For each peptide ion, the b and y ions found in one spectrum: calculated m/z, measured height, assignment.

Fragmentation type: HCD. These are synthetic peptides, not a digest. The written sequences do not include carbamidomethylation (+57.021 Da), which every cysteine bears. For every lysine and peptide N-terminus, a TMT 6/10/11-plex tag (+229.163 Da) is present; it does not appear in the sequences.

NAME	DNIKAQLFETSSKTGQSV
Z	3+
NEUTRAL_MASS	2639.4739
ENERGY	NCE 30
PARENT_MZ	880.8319
#mz, int, ion
564.843, 999, b6++
621.385, 999, b7++
759.440, 925, b9++
694.919, 749, b8++
809.964, 441, b10++
848.504, 411, y6
1123.616, 411, y9
853.480, 353, b11++
1022.568, 353, y8
345.197, 264, b1
1252.658, 264, y10
500.813, 250, b5++
1399.727, 250, y11
465.295, 235, b4++
935.536, 220, y7
1075.625, 191, b13++
1148.649, 176, y17++
572.324, 132, b3
1035.086, 132, y15++
896.996, 118, b12++
459.240, 88, b2
1154.659, 73, b15++
1512.811, 73, y12
205.118, 44, y2
491.246, 44, y5
700.367, 44, y11++

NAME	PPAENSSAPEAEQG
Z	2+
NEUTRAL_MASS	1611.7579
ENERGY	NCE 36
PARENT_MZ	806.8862
#mz, int, ion
983.500, 999, b8
912.462, 589, b7
204.098, 240, y2
624.355, 230, b4
1209.595, 190, b10
630.273, 170, y6
825.430, 160, b6
738.398, 150, b5
495.313, 120, b3
1280.632, 110, b11
1409.675, 90, b12
333.140, 30, y3
701.310, 20, y7
327.223, 10, b1
1080.552, 10, b9

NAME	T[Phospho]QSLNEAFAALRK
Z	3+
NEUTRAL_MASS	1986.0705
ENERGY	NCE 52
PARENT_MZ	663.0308
#mz, int, ion
376.276, 999, y1
411.184, 130, b1
1005.641, 90, y7
503.324, 70, y7++
626.275, 70, b3
787.535, 70, y5
934.604, 60, y6
532.377, 50, y2
1248.726, 50, y9
394.271, 40, y5++
716.498, 40, y4
853.402, 40, b5
467.805, 30, y6++
539.243, 30, b2
624.867, 30, y9++
645.461, 30, y3
1134.683, 30, y8
266.692, 20, y2++
567.845, 20, y8++
724.925, 20, y11++
323.234, 10, y3++

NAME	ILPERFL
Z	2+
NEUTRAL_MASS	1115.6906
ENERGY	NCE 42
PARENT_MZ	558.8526
#mz, int, ion
456.338, 999, b2
343.254, 749, b1
661.367, 300, y5
774.451, 260, y6
682.434, 250, b4
435.271, 220, y3
419.771, 200, b5++
279.170, 130, y2
132.102, 30, y1

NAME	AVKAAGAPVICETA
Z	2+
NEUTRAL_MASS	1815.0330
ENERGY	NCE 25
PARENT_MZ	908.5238
#mz, int, ion
813.476, 999, b12++
864.000, 869, b13++
668.939, 529, b10++
612.397, 460, b9++
748.955, 410, b11++
1027.666, 380, b7
789.381, 230, y7
514.337, 210, b7++
1336.872, 200, b10
480.176, 170, y4
1223.788, 130, b9
956.629, 70, b6
562.863, 50, b8++
593.260, 40, y5
860.418, 40, y8
301.207, 30, b1
400.276, 30, b2
757.534, 30, b3
917.440, 30, y9
191.103, 20, y2
1496.902, 20, b11

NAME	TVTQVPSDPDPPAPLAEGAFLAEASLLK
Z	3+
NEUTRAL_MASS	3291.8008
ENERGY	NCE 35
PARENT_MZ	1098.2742
#mz, int, ion
758.461, 999, b5
1269.652, 739, b10
376.276, 519, y1
1057.573, 509, b8
489.360, 480, y2
659.393, 440, b4
960.593, 340, y7
689.476, 320, y4
889.556, 270, y6
760.513, 240, y5
1012.585, 220, y18++
1534.795, 190, b13
1073.677, 180, y8
602.444, 160, y3
1220.745, 140, y9
1348.804, 130, y11
1759.020, 110, y15
430.286, 70, b2
531.334, 70, b3
942.546, 60, b7
1477.846, 60, y12
1548.883, 50, y13
331.218, 40, b1
1291.782, 40, y10
1366.705, 40, b11
855.514, 20, b6
1154.625, 20, b9
1118.625, 10, y20++
1463.758, 10, b12

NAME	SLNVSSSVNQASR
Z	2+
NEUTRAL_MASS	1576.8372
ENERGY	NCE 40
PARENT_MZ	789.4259
#mz, int, ion
544.329, 999, b3
317.202, 979, b1
175.119, 699, y1
643.398, 430, b4
430.286, 420, b2
935.454, 400, y9
904.494, 310, b7
730.430, 260, b5
1148.565, 230, y11
817.462, 180, b6
1034.522, 180, y10
848.422, 150, y8
1261.650, 150, y12
262.151, 130, y2
333.188, 130, y3
461.247, 130, y4
575.290, 120, y5
1117.605, 120, b9
761.390, 110, y7
674.358, 90, y6
1003.562, 90, b8